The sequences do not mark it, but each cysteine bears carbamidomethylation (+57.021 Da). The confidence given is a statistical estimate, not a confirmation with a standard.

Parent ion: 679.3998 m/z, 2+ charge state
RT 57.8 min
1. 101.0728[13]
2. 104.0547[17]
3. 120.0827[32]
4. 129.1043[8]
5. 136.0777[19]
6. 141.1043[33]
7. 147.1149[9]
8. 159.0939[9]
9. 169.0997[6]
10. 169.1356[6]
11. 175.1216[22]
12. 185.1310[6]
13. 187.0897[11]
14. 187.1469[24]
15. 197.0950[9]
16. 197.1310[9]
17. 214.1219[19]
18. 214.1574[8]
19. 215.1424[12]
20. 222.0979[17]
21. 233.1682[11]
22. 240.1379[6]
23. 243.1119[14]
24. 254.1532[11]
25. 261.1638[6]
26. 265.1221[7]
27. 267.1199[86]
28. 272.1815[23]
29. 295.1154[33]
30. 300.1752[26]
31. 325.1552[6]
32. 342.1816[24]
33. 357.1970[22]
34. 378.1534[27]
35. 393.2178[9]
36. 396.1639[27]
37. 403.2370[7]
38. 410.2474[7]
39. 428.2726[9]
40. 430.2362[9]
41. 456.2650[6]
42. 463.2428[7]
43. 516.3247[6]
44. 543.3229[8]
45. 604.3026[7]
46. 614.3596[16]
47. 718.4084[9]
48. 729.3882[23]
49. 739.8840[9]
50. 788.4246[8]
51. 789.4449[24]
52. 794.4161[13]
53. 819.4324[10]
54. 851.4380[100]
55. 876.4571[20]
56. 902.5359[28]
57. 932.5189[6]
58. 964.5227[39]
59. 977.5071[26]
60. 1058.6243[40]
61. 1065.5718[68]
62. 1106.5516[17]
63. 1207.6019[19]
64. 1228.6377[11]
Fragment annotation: 129.1043 y1-H2O | 147.1149 y1 | 159.0939 imm W | 272.1815 a2 | 300.1752 b2 | 357.1970 b3 | 428.2726 a4 | 456.2650 b4 | 718.4084 y6 | 789.4449 y7 | 902.5359 y8 | 1058.6243 y10
Rank 1: LWGVLATEEVIK (probable)
PTMs: none
Formula: C64H104N14O18
Calculated monoisotopic mass: 1356.7653 Da
Matched intensity: 18%
Bonds covered: 6 of 11
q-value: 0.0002
Precursor neutral mass: 1356.785 Da

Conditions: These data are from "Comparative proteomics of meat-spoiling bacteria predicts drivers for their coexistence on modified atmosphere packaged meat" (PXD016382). For digestion, trypsin was used. The spectra come from Q Exactive HF-X, and fragmentation was by HCD.